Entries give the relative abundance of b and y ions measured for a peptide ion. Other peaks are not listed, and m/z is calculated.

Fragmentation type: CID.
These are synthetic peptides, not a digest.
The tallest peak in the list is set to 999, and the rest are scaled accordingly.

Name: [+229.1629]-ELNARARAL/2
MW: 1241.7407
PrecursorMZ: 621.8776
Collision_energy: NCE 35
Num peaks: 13
359.21 316 b1
386.23 102 y7++
407.24 71 b5++
430.28 153 y4
442.77 652 y8++
472.30 82 b2
520.81 683 b7++
556.33 999 b8++
586.34 173 b3
657.38 143 b4
771.46 173 y7
813.48 112 b5
884.52 265 b6

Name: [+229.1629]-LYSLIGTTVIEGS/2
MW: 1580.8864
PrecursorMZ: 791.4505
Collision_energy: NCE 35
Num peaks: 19
292.11 89 y3
343.25 54 b1
405.20 321 y4
504.27 54 y5
506.32 143 b2
593.35 71 b3
605.31 250 y6
706.43 339 b4
763.38 803 y8
819.52 999 b5
876.54 232 b6
977.59 500 b7
989.55 36 y10
1076.58 36 y11
1078.63 250 b8
1177.70 749 b9
1239.65 107 y12
1290.79 500 b10
1419.83 18 b11

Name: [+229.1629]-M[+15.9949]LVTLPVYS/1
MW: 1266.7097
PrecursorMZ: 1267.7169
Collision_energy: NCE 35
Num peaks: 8
377.21 20 b1
490.29 60 b2
589.36 180 b3
690.41 270 b4
803.49 999 b5
900.54 20 b6
999.61 240 b7
1162.67 370 b8

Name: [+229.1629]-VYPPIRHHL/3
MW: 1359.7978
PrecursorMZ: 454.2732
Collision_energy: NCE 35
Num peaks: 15
269.16 120 y2
329.24 40 b1
386.73 20 y6++
406.22 30 y3
435.26 30 y7++
478.30 260 b6++
492.30 210 b2
516.79 40 y8++
546.83 999 b7++
562.32 40 y4
615.36 569 b8++
675.40 20 y5
772.46 50 y6
799.49 10 b5
955.59 10 b6

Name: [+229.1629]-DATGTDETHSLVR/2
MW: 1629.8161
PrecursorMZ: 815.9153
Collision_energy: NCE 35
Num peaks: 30
274.19 20 y2
345.20 340 b1
387.27 30 y3
416.23 150 b2
474.30 70 y4
517.28 140 b3
557.78 20 y10++
574.30 70 b4
579.27 120 b9++
608.30 30 y11++
611.36 110 y5
622.78 290 b10++
643.82 20 y12++
675.35 70 b5
679.33 100 b11++
712.41 400 y6
728.86 130 b12++
790.38 999 b6
841.45 929 y7
919.42 270 b7
956.48 110 y8
1020.47 150 b8
1057.53 80 y9
1114.55 250 y10
1157.53 60 b9
1215.60 210 y11
1244.56 30 b10
1286.63 310 y12
1357.64 40 b11
1456.71 140 b12

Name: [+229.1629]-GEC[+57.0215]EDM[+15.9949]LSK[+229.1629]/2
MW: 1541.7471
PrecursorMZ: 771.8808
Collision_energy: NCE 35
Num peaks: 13
287.19 20 b1
376.28 110 y1
416.23 120 b2
463.31 140 y2
576.26 150 b3
705.31 350 b4
723.43 430 y4
820.33 999 b5
838.45 70 y5
967.50 60 y6
1080.45 60 b7
1127.53 60 y7
1167.49 40 b8

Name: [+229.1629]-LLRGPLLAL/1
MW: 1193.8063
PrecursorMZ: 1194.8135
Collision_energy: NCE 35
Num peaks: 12
343.25 119 b1
456.34 418 b2
526.36 30 y5
583.38 30 y6
612.44 895 b3
669.46 194 b4
739.48 179 y7
766.51 30 b5
852.57 268 y8
879.60 164 b6
992.68 388 b7
1063.72 999 b8

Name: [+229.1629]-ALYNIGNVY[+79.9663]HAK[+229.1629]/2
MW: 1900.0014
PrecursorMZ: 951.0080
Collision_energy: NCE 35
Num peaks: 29
301.21 150 b1
376.28 539 y1
414.29 360 b2
447.31 290 y2
520.76 40 y6++
549.27 100 y7++
577.35 410 b3
584.37 190 y3
605.81 50 y8++
691.40 709 b4
727.86 40 b10++
744.37 30 y10++
763.37 50 b11++
800.91 240 y11++
804.48 819 b5
827.40 390 y4
861.50 280 b6
926.47 300 y5
975.55 220 b7
1040.51 210 y6
1074.61 380 b8
1097.53 999 y7
1210.62 340 y8
1317.64 140 b9
1324.66 410 y9
1454.70 140 b10
1487.72 270 y10
1525.74 260 b11
1600.81 120 y11

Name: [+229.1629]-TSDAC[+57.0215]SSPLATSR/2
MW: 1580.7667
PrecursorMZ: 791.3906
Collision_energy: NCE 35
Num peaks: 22
262.15 20 y2
331.22 60 b1
363.20 20 y3
418.25 50 b2
434.24 30 y4
533.28 999 b3
547.32 10 y5
604.31 70 b4
644.37 130 y6
731.40 70 y7
764.34 110 b5
818.44 100 y8
851.38 60 b6
938.41 200 b7
978.47 80 y9
1049.50 939 y10
1148.55 110 b9
1164.53 40 y11
1219.58 80 b10
1251.56 160 y12
1320.63 40 b11
1407.66 60 b12